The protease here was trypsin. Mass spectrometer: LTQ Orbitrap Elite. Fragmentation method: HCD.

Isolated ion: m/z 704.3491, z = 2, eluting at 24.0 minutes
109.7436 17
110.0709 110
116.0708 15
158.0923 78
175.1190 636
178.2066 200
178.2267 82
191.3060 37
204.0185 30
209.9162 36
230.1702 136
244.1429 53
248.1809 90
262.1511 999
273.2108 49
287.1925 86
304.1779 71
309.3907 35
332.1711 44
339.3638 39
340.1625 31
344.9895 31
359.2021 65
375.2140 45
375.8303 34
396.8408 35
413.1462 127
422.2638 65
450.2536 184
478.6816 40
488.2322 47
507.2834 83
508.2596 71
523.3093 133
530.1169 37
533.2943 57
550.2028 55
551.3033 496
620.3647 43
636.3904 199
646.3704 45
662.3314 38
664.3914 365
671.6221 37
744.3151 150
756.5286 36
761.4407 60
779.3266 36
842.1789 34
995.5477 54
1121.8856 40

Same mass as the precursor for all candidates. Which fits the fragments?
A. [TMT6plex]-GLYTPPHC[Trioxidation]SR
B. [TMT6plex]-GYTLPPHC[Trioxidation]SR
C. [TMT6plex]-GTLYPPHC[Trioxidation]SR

B fits best.

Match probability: 90%
Peak annotations:
- 175.1190: y1
- 262.1511: y2
- 413.1462: y3
- 550.2028: y4
- 744.3151: y6
- 287.1925: b1
- 450.2536: b2
- 551.3033: b3
- 664.3914: b4
- 761.4407: b5
- 995.5477: b7
- 158.0923: y1-NH3
- 244.1429: y2-H2O
- 533.2943: b3-H2O
- 646.3704: b4-H2O
- 422.2638: a2
- 523.3093: a3
- 636.3904: a4
- 332.1711: internal PPH
- 110.0709: immonium H
- 230.1702: tag ion